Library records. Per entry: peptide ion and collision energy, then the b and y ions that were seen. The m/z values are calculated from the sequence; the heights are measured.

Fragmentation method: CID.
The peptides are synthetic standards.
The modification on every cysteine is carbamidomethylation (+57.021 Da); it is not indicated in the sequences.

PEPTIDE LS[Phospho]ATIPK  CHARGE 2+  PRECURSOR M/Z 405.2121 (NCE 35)
147.1128; 10% <y1+>
244.1656; 47% <y2+>
265.1708; 2% <y5++>
281.0897; 7% <b2+>
348.6700; 12% <y6++>
352.1268; 2% <b3+>
357.2496; 100% <y3+>
453.1745; 5% <b4+>
458.2973; 8% <y4+>
529.3344; 14% <y5+>
566.2585; 8% <b5+>
663.3113; 17% <b6+>
696.3328; 9% <y6+>

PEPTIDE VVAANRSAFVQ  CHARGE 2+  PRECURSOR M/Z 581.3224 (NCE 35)
199.1441; 6% <b2+>
246.1448; 20% <y2+>
270.1812; 5% <b3+>
341.2183; 3% <b4+>
354.1954; 1% <y6++>
385.2194; 2% <b8++>
393.2133; 20% <y3+>
411.2169; 2% <y7++>
446.7354; 2% <y8++>
455.2613; 4% <b5+>
458.7536; 20% <b9++>
464.2504; 10% <y4+>
482.2540; 22% <y9++>
508.2878; 33% <b10++>
531.7881; 5% <y10++>
551.2824; 11% <y5+>
611.3624; 11% <b6+>
698.3944; 8% <b7+>
707.3835; 5% <y6+>
769.4315; 38% <b8+>
821.4265; 10% <y7+>
892.4636; 9% <y8+>
916.4999; 57% <b9+>
963.5007; 33% <y9+>
1015.5684; 100% <b10+>

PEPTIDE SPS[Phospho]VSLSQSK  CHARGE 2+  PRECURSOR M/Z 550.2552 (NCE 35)
185.0921; 22% <b2+>
234.1448; 9% <y2+>
325.1794; 8% <y6++>
352.0904; 2% <b3+>
362.2034; 7% <y3+>
374.7136; 1% <y7++>
449.2354; 45% <y4+>
451.1588; 7% <b4+>
458.2128; 6% <y8++>
506.7392; 51% <y9++>
538.1909; 17% <b5+>
562.3195; 18% <y5+>
649.3515; 100% <y6+>
651.2750; 5% <b6+>
738.3069; 4% <b7+>
748.4199; 23% <y7+>
866.3655; 4% <b8+>
915.4183; 20% <y8+>
953.3976; 7% <b9+>

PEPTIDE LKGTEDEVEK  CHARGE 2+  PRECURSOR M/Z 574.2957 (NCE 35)
242.1863; 2% <b2+>
276.1554; 8% <y2+>
400.2554; 20% <b4+>
453.7062; 1% <y8++>
501.2429; 2% <b9++>
517.7537; 18% <y9++>
529.2980; 11% <b5+>
619.2933; 24% <y5+>
748.3359; 100% <y6+>
773.3676; 1% <b7+>
872.4360; 6% <b8+>
1001.4786; 7% <b9+>

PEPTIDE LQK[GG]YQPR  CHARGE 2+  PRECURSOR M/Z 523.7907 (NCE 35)
175.1190; 8% <y1+>
242.1499; 27% <b2+>
272.1717; 86% <y2+>
324.1792; 17% <b4++>
400.2303; 28% <y3+>
403.2194; 43% <y5++>
436.7349; 2% <b6++>
467.2487; 70% <y6++>
484.2878; 47% <b3+>
563.2936; 69% <y4+>
647.3511; 16% <b4+>
775.4097; 56% <b5+>
805.4315; 100% <y5+>
872.4625; 2% <b6+>
933.4901; 1% <y6+>

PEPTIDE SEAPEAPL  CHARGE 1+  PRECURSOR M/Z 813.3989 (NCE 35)
300.1918; 2% <y3+>
385.1718; 1% <b4+>
514.2144; 3% <b5+>
526.2871; 29% <y5+>
585.2515; 100% <b6+>
597.3243; 12% <y6+>
682.3043; 3% <b7+>

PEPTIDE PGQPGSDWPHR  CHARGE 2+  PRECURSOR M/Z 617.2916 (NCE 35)
175.1190; 2% <y1+>
283.1401; 26% <b3+>
312.1779; 2% <y2+>
380.1928; 2% <b4+>
409.2306; 18% <y3+>
476.2252; 8% <y8++>
524.2463; 3% <b6+>
530.2358; 1% <b10++>
540.2545; 4% <y9++>
568.7653; 6% <y10++>
595.3099; 58% <y4+>
639.2733; 29% <b7+>
710.3369; 4% <y5+>
797.3689; 3% <y6+>
825.3526; 10% <b8+>
854.3904; 4% <y7+>
951.4431; 100% <y8+>
1059.4642; 6% <b10+>
1136.5232; 2% <y10+>

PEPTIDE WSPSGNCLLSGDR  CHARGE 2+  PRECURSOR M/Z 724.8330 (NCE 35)
274.1186; 1% <b2+>
347.1674; 2% <y3+>
434.1994; 5% <y4+>
547.2834; 2% <y5+>
588.2773; 100% <y11++>
631.7933; 4% <y12++>
660.3675; 2% <y6+>
820.3982; 2% <y7+>
934.4411; 1% <y8+>
991.4626; 3% <y9+>
1015.4666; 2% <b9+>
1078.4946; 2% <y10+>
1175.5474; 8% <y11+>

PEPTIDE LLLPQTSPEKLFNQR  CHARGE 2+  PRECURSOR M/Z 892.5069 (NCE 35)
417.2205; 1% <y3+>
564.2889; 4% <y4+>
565.3708; 1% <b5+>
610.3251; 1% <y10++>
666.4185; 2% <b6+>
674.3544; 3% <y11++>
677.3729; 4% <y5+>
722.8808; 100% <y12++>
753.4505; 2% <b7+>
779.4229; 22% <y13++>
805.4679; 4% <y6+>
835.9648; 2% <y14++>
1031.5632; 16% <y8+>
1118.5953; 8% <y9+>
1219.6429; 7% <y10+>
1220.7249; 7% <b11+>
1444.7543; 11% <y12+>

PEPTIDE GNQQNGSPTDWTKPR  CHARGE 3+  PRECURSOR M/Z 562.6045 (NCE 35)
172.0717; 4% <b2+>
175.1190; 1% <y1+>
251.1608; 2% <y4++>
272.1717; 4% <y2+>
300.1302; 10% <b3+>
344.2005; 5% <y5++>
400.2667; 2% <y3+>
401.7140; 5% <y6++>
428.1888; 9% <b4+>
452.2378; 4% <y7++>
500.7642; 45% <y8++>
501.3144; 40% <y4+>
542.2318; 23% <b5+>
544.2802; 48% <y9++>
572.7909; 50% <y10++>
599.2532; 2% <b6+>
629.8124; 100% <y11++>
686.2852; 33% <b7+>
687.3937; 9% <y5+>
693.8417; 83% <y12++>
707.8209; 2% <b13++>
756.3473; 2% <b14++>
757.8710; 30% <y13++>
783.3380; 2% <b8+>
802.4206; 4% <y6+>
903.4683; 2% <y7+>

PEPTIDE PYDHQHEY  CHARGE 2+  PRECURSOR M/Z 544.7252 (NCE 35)
182.0812; 4% <y1+>
261.1234; 5% <b2+>
311.1237; 2% <y2+>
376.1503; 13% <b3+>
389.6670; 16% <b6++>
414.6672; 2% <y6++>
448.1827; 9% <y3+>
454.1883; 100% <b7++>
496.1989; 10% <y7++>
513.2092; 21% <b4+>
576.2413; 5% <y4+>
641.2678; 5% <b5+>
713.3002; 10% <y5+>
778.3267; 22% <b6+>
828.3271; 18% <y6+>
907.3693; 4% <b7+>
991.3904; 3% <y7+>

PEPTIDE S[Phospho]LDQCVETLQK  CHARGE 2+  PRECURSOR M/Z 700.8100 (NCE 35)
275.1714; 17% <y2+>
281.0897; 7% <b2+>
359.2107; 8% <y6++>
388.2554; 19% <y3+>
396.1166; 12% <b3+>
439.2260; 14% <y7++>
489.3031; 75% <y4+>
503.2553; 47% <y8++>
524.1752; 6% <b4+>
560.7688; 25% <y9++>
617.3108; 10% <y10++>
618.3457; 100% <y5+>
684.2059; 43% <b5+>
717.4141; 27% <y6+>
783.2743; 17% <b6+>
877.4448; 54% <y7+>
912.3169; 14% <b7+>
1005.5034; 39% <y8+>
1013.3646; 6% <b8+>
1120.5303; 28% <y9+>
1126.4486; 3% <b9+>
1254.5072; 20% <b10+>